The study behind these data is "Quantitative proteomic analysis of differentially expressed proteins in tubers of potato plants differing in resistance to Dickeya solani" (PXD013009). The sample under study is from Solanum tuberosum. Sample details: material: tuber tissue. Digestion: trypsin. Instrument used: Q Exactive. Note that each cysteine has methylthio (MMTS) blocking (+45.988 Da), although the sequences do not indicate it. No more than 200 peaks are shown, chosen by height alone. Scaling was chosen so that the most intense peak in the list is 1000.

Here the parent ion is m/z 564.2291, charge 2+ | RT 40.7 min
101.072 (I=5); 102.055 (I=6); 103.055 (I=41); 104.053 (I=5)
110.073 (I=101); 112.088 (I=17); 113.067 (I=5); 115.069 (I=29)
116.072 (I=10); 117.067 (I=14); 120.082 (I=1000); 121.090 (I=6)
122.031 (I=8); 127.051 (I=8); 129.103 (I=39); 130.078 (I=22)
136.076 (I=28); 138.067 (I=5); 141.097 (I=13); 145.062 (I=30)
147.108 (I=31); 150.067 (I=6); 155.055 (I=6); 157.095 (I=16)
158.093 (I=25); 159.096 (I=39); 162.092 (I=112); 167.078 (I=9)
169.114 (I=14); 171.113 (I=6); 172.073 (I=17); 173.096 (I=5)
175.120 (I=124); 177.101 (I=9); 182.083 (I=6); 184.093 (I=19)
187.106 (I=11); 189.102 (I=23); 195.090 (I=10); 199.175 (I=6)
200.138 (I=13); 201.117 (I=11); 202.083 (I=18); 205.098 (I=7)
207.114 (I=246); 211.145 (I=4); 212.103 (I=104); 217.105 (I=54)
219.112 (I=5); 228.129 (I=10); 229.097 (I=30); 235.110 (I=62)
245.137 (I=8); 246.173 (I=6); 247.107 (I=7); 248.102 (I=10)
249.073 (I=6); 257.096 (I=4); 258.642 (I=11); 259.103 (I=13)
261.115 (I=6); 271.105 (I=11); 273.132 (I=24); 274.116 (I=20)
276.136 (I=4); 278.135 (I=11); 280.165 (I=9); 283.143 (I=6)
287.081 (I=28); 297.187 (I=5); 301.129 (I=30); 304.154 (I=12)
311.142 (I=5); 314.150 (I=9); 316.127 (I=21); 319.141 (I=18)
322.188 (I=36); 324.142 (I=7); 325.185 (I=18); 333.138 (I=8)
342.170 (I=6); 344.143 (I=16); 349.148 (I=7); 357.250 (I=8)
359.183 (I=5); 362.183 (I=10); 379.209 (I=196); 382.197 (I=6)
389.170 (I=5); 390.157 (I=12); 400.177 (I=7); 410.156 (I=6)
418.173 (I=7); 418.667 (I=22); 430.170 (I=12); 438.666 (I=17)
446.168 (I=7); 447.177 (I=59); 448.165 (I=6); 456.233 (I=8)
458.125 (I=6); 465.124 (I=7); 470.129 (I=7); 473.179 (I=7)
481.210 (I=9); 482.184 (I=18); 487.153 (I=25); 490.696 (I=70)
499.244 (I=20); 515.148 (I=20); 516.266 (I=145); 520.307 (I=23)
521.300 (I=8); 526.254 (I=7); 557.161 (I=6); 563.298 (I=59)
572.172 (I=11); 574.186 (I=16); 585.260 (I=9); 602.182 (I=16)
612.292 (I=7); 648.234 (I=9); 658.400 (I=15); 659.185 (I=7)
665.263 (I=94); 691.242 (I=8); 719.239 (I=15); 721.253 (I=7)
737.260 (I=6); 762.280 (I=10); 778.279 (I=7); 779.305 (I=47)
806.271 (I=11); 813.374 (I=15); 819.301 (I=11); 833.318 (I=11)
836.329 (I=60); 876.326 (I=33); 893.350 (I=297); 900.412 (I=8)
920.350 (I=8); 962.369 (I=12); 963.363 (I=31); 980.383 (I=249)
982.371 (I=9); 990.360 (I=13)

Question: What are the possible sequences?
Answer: FSGGNCHGFR, probability 0.99

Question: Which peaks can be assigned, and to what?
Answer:
120.082,Imm-F
893.350,y8
980.383,y9
207.114,a2
379.209,y3
516.266,y4
175.120,y1
110.073,Imm-H
665.263,y5
490.696,y9++
235.110,b2
836.329,y7
447.177,y8++
779.305,y6
322.188,y2
876.326,y8-NH3
963.363,y9-NH3
145.062,int. SG
158.093,y1-NH3
418.667,y7++
316.127,int. SGGN
499.244,y4-NH3
274.116,b3-H2O
482.184,y9-NH3++
202.083,int. SGG
172.073,int. GN
438.666,y8-NH3++
112.088,Imm-R-NH3
117.067,int. SG-CO
962.369,y9-H2O
390.157,y6++
819.301,y7-NH3
806.271,b8
362.183,y3-NH3
762.280,y6-NH3
177.101,int. GF-CO
648.234,y5-NH3
127.051,int. SG-H2O
333.138,y5++
446.168,b5-NH3
349.148,b4
205.098,int. GF
778.279,a8
410.156,y7-NH3++
458.125,int. GNCH

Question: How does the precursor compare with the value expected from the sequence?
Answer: The theoretical m/z is 564.2291, which gives an error of 0.0 ppm.